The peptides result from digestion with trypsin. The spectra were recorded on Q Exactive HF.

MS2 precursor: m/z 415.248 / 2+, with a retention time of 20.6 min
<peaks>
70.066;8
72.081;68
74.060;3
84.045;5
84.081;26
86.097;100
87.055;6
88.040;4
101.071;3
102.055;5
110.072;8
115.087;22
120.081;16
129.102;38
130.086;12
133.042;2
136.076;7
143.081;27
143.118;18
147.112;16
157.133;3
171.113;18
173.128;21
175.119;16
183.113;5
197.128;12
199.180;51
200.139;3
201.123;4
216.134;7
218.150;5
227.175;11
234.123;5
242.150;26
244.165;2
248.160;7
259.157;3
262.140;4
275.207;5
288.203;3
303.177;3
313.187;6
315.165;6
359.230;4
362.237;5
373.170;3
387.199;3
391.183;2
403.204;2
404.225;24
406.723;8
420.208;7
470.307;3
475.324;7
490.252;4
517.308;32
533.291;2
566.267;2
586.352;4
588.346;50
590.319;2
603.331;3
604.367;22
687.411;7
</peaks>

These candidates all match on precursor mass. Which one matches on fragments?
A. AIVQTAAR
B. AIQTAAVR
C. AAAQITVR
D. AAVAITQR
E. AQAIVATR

AAVAITQR, candidate D. Ion matches (b and y): 1 for A, 4 for B, 3 for C, 10 for D and 1 for E.

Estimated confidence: 99%
Annotation: 86.097 imm L/I, 72.081 imm V, 588.346 y(5), 517.308 y(4), 143.081 b(2), 242.150 b(3), 404.225 y(3), 115.087 a(2), 171.113 int(AV), 143.118 int(AV-CO), 175.119 y(1), 687.411 y(6), 313.187 b(4), 84.045 imm Q-NH3, 387.199 y(3)-NH3, 303.177 y(2), 259.157 y(4)²⁺, 74.060 imm T, 101.071 imm Q